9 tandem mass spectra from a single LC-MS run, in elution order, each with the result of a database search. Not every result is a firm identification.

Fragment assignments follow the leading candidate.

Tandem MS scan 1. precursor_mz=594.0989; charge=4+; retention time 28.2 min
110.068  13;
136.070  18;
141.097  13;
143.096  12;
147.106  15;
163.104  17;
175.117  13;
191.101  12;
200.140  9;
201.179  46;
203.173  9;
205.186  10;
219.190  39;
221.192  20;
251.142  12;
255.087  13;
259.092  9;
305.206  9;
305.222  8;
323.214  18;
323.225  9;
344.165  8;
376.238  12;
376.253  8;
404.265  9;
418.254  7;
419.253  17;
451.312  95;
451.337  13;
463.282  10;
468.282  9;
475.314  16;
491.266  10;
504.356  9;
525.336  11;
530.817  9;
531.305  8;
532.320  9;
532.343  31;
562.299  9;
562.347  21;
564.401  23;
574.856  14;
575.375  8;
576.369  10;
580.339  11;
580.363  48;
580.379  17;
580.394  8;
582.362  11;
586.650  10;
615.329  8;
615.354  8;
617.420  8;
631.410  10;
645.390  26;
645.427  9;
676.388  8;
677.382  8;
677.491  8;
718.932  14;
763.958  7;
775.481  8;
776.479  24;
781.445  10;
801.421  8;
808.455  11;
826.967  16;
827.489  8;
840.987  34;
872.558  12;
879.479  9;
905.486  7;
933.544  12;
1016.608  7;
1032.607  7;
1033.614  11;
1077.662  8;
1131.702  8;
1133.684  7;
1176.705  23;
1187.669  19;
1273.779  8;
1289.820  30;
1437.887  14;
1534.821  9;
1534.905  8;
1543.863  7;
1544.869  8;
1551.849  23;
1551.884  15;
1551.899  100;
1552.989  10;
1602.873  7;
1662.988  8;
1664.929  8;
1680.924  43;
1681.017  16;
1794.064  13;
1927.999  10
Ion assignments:
y1 451.312
b6-NH3^2 530.817
y2-H2O 562.347
b7-NH3^2 580.339
y2 580.363
b2 617.420
b9^2 718.932
b11^2 840.987
b6 1077.662
b7 1176.705
b8 1289.820
b10 1551.899
b11 1680.924
ID: (+304.21)-RRPYTVVLFDEIEK(+304.21), low; or (+304.21)-RRPYSVILFDEIEK(+304.21), very low
Another sequence also explains some of the peaks.
Measured neutral mass: 2372.366 Da

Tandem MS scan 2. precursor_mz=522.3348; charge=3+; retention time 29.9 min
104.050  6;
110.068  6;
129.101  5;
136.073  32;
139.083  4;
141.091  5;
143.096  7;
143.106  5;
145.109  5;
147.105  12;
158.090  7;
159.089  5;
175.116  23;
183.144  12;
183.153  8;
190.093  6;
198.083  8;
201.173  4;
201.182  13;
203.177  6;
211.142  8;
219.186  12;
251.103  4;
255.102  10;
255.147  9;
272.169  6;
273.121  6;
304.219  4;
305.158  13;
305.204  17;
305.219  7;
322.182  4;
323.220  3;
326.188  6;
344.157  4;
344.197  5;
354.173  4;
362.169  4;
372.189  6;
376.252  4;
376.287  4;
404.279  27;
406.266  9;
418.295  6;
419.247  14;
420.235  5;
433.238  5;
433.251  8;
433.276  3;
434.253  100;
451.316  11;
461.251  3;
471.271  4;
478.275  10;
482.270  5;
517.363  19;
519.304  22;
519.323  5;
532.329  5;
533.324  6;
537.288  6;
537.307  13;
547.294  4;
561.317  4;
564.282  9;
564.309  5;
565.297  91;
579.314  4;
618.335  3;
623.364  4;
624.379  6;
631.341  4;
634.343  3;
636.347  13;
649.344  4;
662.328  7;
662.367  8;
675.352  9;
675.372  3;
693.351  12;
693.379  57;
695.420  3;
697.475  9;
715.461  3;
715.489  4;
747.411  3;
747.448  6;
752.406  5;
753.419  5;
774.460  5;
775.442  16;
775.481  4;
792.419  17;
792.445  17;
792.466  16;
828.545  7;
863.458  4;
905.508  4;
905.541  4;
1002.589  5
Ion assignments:
a1 376.287
b1 404.279
y1 451.316
b2 517.363
y3 623.364
b4 715.461
b5 828.545
ID: (+304.21)-VLPTIIGDK(+304.21) with an M+1 precursor, low
Measured neutral mass: 1563.983 Da (M+1 peak)

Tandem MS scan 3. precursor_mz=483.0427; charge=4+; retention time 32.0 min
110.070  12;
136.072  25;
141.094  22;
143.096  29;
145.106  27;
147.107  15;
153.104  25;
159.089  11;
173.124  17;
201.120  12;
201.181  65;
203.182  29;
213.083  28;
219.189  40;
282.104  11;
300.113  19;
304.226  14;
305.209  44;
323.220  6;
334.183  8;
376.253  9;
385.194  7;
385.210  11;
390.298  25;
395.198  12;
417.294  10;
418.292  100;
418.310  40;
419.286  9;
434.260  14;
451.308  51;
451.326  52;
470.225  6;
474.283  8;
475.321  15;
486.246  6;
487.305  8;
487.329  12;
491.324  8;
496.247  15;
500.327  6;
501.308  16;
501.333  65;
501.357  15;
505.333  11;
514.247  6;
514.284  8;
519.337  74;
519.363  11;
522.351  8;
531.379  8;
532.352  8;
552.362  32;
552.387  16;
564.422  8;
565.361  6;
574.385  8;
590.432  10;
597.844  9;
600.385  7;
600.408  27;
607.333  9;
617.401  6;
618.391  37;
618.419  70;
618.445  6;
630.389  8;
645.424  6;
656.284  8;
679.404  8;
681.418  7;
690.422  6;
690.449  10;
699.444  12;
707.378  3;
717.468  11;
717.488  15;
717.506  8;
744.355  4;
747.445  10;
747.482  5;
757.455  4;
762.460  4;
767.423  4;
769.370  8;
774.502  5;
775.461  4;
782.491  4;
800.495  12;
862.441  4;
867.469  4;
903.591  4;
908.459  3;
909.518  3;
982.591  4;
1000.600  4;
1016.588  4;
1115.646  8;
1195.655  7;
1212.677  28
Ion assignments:
a1 390.298
b1 418.292
y1 451.326
b2-H2O 501.333
b2 519.337
y2 552.362
a3 590.432
y8-H2O^2 597.844
b3-H2O 600.408
b3 618.419
y3-H2O 681.418
y3 699.444
b4 717.488
y11-H2O^2 747.445
y4-H2O 782.491
y4 800.495
y6-H2O 982.591
y6 1000.600
b7 1016.588
y7 1115.646
y8-NH3 1195.655
y8 1212.677
ID: (+304.21)-ITVVPN(+0.98)SLTFTK(+304.21), fairly high
Error: -1.4 ppm
Intensity explained: 36%
Measured neutral mass: 1928.142 Da

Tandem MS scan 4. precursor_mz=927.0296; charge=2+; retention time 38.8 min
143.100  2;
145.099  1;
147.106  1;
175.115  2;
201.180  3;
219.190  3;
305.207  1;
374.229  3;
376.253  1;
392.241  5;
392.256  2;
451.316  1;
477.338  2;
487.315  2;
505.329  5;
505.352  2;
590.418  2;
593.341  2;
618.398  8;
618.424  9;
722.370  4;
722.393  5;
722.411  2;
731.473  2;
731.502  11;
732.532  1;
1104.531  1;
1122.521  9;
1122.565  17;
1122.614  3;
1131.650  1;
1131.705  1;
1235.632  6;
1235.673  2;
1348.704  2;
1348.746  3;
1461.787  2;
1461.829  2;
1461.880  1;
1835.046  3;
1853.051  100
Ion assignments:
b1 392.241
a2 477.338
b2-H2O 487.315
b2 505.329
a3 590.418
y5 593.341
b3 618.424
y6 722.393
b4 731.502
y10-H2O 1104.531
y10 1122.521
b8 1131.650
y11 1235.632
y12 1348.704
y13 1461.787
ID: (+304.21)-SLLLPTSDEGLTFR, fairly high
Error: +10.7 ppm
Intensity explained: 28%
Measured neutral mass: 1852.045 Da
Specificity: one end was not made by the enzyme

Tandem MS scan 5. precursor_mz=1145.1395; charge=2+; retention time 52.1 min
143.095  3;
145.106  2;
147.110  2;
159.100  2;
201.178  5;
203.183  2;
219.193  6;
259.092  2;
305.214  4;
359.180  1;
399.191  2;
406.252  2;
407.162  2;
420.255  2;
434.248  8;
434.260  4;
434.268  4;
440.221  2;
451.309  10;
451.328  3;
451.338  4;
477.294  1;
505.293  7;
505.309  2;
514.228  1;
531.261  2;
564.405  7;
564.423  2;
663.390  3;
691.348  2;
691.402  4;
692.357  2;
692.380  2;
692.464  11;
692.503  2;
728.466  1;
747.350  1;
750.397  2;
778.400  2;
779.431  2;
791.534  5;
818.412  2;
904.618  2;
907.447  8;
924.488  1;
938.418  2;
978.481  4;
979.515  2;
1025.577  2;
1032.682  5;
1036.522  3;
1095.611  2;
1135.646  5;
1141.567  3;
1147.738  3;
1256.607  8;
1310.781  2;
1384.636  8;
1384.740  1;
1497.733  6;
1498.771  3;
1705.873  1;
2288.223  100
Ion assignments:
tag ion 305.214
b1 434.260
y1 451.309
a2 477.294
b2 505.293
y2 564.405
a3 663.390
y10^2 691.402
y4 692.464
b4 778.400
y5 791.534
y6 904.618
b5 907.447
b6 978.481
y7 1032.682
prec-H2O^2 1135.646
b7 1141.567
y9 1310.781
b9 1384.636
b10 1497.733
ID: (+304.21)-EAWSEAYDQLVGAIK(+304.21) with an M+1 precursor, high
Intensity explained: 33%
Measured neutral mass: 2288.264 Da (M+1 peak)

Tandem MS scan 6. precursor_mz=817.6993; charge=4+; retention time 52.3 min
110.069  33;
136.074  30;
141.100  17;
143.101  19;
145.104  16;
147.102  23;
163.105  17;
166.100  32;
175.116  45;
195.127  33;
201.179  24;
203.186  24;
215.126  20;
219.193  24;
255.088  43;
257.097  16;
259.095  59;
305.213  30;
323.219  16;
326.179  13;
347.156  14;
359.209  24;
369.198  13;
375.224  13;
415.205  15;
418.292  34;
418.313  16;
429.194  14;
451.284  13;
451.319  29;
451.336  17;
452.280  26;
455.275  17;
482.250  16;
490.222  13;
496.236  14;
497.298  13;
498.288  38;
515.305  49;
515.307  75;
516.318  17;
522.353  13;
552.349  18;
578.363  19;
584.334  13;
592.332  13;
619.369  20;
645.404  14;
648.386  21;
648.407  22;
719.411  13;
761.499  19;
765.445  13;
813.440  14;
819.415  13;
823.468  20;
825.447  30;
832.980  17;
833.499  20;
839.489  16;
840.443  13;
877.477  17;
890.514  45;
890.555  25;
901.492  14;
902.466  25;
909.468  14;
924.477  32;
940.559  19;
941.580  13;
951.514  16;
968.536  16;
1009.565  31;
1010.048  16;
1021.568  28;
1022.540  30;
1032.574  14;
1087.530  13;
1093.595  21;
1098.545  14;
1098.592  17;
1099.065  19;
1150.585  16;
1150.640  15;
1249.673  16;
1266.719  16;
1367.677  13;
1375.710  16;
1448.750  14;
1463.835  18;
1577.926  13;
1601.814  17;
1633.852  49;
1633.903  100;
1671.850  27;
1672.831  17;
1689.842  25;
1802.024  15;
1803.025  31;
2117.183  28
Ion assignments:
H immonium 110.069
y1 175.116
tag ion 305.213
b1 418.292
y4-H2O 497.298
y4-NH3 498.288
y4 515.305
b3 648.386
y15^2 832.980
b5 890.514
y16^2 901.492
b14^2 951.514
y8 968.536
y18^2 1009.565
b6 1021.568
b17^2 1093.595
b7 1150.585
b8 1249.673
y11 1266.719
y14 1577.926
b12-H2O 1671.850
b12 1689.842
y16 1802.024
y16 M+1 1803.025
y19 2117.183
ID: (+304.21)-ITELEMEVSEHSLVVNAIQPLDPSRR with an M+1 precursor, high
Intensity explained: 28%
Measured neutral mass: 3266.768 Da (M+1 peak)

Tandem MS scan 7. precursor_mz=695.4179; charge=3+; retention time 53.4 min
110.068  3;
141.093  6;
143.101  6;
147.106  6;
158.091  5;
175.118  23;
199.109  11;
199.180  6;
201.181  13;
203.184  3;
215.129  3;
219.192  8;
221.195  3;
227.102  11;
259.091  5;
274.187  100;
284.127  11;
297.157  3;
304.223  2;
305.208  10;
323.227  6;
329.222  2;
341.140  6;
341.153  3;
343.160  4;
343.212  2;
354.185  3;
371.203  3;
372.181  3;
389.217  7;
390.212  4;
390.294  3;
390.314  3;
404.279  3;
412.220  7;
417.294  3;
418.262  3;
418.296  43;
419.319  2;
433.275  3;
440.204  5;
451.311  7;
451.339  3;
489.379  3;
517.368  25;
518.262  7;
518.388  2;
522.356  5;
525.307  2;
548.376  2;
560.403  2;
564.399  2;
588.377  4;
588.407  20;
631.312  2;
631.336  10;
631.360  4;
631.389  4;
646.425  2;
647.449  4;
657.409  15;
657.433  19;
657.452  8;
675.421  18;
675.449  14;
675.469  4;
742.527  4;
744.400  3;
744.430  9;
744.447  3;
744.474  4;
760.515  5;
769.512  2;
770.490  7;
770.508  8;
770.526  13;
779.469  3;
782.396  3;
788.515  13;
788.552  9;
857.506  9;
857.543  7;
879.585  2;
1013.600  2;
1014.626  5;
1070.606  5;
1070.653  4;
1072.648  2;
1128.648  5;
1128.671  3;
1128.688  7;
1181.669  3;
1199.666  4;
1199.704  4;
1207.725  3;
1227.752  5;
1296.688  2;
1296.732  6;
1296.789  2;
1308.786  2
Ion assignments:
y1-NH3 158.091
y1 175.118
int PE-CO 199.109
int PE 227.102
y2 274.187
int PEG 284.127
int EGGV 343.160
y3-H2O 371.203
y3-NH3 372.181
y3 389.217
b1 418.296
a2 489.379
b2 517.368
y4 518.262
a3 560.403
b3 588.407
y5 631.336
b4-H2O 657.433
b4 675.421
y6 744.430
b5-H2O 770.508
b5 788.515
y7 857.506
y9 1013.600
b7 1014.626
y10 1070.606
b9 1128.648
y11-H2O 1181.669
y11 1199.666
y12 1296.732
ID: (+304.21)-LVASLPEGGVLLLEN(+0.98)VR, high
Error: +5.9 ppm
Intensity explained: 55%
Measured neutral mass: 2083.232 Da

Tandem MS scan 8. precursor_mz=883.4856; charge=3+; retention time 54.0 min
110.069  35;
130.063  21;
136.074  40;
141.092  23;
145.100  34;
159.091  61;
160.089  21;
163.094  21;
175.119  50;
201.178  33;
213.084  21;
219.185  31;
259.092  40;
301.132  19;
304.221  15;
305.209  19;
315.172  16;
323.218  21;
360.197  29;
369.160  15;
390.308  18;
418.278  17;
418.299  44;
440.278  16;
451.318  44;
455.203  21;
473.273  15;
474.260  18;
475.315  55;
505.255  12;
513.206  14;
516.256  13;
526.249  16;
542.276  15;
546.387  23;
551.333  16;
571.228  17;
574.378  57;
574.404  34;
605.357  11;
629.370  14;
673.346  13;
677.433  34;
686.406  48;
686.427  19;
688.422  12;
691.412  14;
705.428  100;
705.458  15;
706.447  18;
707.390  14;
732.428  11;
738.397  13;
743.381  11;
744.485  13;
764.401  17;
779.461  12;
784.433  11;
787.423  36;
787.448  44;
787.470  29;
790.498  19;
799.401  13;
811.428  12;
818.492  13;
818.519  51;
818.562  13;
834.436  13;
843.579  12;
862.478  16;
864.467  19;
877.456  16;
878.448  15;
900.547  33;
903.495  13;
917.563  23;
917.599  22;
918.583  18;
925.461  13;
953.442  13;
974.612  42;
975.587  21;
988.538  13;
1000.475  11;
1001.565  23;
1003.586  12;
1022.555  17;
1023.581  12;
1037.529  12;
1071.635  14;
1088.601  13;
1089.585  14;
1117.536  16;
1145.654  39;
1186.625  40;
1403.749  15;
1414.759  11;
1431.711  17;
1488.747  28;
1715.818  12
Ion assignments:
W immonium 159.091
y1 175.119
int GWG 301.132
y3 360.197
a1 390.308
b1 418.299
b2 475.315
a3 546.387
b3 574.378
y6 629.370
a4 677.433
y7 686.406
b4 705.428
y8 787.448
b5 818.519
prec-H2O^3 877.456
b6 917.563
b7 974.612
y10 1001.565
y11 1088.601
y15 1431.711
y16 1488.747
ID: (+304.21)-LGVMLVGWGGNN(+0.98)GSTLTGGVIANR, low; or (+304.21)-LGVMLVGWGGN(+0.98)NGSTLTGGVIANR, very low; or (+304.21)-LGVMLVGWGGNNGSTLTGGVIANR with an M+1 precursor, very low
Measured neutral mass: 2647.435 Da

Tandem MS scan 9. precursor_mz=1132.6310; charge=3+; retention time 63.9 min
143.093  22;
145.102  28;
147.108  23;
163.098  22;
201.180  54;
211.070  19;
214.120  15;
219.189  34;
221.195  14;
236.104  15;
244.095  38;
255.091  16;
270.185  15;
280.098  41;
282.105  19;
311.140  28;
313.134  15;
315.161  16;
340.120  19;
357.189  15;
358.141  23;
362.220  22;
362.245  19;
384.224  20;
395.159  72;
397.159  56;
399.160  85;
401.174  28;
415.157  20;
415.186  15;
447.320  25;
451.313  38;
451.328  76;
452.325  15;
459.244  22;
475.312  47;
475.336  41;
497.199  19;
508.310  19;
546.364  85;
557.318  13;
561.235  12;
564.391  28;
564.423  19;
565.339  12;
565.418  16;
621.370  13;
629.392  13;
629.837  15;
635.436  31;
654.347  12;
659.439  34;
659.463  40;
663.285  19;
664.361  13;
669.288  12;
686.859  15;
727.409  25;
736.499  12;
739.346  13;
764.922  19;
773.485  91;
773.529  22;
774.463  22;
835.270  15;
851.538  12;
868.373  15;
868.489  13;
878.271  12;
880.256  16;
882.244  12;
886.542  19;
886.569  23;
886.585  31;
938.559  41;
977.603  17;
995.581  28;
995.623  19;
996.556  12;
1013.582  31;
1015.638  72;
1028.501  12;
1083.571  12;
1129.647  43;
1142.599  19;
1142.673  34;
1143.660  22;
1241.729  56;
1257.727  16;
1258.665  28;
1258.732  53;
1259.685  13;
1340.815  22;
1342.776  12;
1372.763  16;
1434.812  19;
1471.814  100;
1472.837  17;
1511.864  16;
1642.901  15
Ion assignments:
y4-H2O 415.186
a2 447.320
b2 475.312
b3 546.364
b4 659.439
b5 773.485
b6 886.569
b8 1129.647
b10 1372.763
b11 1471.814
ID: (+304.21)-GIALNLENENVGIVVFGSDTAIK(+304.21)EGDL, medium
Measured neutral mass: 3394.871 Da

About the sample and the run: The sample under study is from Arachis hypogaea. Experimental condition: run type: fraction series; material: shell; extract: high-pH reversed-phase peptide fraction; itraq channels: mixed treatment conditions. Proteins were cut into peptides with trypsin. The spectra were recorded on TripleTOF 5600.